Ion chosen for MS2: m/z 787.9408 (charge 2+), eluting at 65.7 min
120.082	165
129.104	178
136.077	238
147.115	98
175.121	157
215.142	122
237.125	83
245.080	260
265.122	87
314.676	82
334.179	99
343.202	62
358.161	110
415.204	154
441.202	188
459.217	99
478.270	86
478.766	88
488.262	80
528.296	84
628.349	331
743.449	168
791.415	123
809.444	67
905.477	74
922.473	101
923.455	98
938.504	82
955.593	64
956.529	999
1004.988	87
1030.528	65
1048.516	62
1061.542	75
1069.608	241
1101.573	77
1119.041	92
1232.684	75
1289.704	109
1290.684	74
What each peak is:
y8	956.53
y9	1069.61
immonium Y	136.08
y1	175.12
y11	1289.70
internal LGY	334.18
y8 2+	478.77
b5-H2O	488.26
y10	1232.68
b4	343.20
Potential peptides:
* ATLGYLPTQQDVLR: 0.90
Molecular formula: C70H115N19O22
Error: +13.1 ppm
Intensity explained: 38%
Bond coverage: 5 of 13
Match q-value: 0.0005
Source protein: Guanine nucleotide-binding protein subunit alpha-11 (GNA11, P29992)
Taxon: Homo sapiens
Neutral mass: 1573.867 Da
Cleavage: one end was not made by the enzyme
Order taken from the database: A1-L3, P7-L13

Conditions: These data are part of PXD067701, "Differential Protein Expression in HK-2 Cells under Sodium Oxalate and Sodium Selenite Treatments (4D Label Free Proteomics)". The sample under study is from Homo sapiens. Urea lysis, FASP trypsin digestion; nanoLC (EASY nLC 1200, 30 cm C18, 150 min gradient) on Q Exactive HF-X, data-dependent acquisition, HCD top 60. Recorded for this sample: strain: HK-2; material: cells. Digestion protease: trypsin. Fragmentation | HCD.